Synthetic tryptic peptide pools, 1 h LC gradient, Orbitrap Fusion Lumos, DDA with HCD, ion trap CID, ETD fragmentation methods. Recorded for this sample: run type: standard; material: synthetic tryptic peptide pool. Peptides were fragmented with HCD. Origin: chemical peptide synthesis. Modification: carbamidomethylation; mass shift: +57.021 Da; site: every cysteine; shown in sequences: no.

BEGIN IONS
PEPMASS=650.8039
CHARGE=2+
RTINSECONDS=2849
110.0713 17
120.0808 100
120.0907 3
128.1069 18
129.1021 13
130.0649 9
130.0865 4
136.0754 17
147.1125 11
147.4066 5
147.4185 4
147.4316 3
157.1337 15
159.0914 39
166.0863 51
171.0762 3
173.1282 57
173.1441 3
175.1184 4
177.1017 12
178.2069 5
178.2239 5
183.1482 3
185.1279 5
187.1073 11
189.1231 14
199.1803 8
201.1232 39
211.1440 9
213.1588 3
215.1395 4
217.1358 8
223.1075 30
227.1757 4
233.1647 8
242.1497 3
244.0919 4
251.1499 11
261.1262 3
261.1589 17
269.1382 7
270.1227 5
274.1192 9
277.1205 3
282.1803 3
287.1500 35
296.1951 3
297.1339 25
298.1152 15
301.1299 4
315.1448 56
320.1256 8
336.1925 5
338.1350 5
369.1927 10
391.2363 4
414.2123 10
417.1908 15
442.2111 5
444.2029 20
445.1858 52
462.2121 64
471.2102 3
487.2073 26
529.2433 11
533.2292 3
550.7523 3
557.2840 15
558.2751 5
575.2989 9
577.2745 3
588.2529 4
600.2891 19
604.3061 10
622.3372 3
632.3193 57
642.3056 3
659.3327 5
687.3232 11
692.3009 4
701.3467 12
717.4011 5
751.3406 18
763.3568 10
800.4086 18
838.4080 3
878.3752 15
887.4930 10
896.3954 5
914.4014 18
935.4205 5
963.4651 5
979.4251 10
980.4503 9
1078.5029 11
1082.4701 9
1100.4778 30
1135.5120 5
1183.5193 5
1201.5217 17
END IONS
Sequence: VTWYHLYDGF (prob. 0.99)
Mods: none; Molecular formula: C65H81N13O16; Intensity explained: 44%; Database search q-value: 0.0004; Precursor neutral mass: 1299.593 Da; Specificity: one end was not made by the enzyme; Stretches of unproven order: none
Peak identities:
mz,ion
110.0713,Imm-H
120.0808,Imm-F
136.0754,Imm-Y
159.0914,Imm-W
166.0863,y1
173.1282,a2
201.1232,b2
223.1075,y2
320.1256,y3-18
338.1350,y3
369.1927,b3-18
414.2123,int(YHL)
487.2073,int(WYH)
529.2433,int(HLYD)
550.7523,y8(2+)
577.2745,int(YHLY)
588.2529,int(TWYH)
600.2891,int(WYHL)
659.3327,a5
687.3232,b5
751.3406,y6
800.4086,b6
896.3954,y7-18
914.4014,y7
963.4651,b7
1078.5029,b8
1082.4701,y8-18
1100.4778,y8
1135.5120,b9
1183.5193,y9-18
1201.5217,y9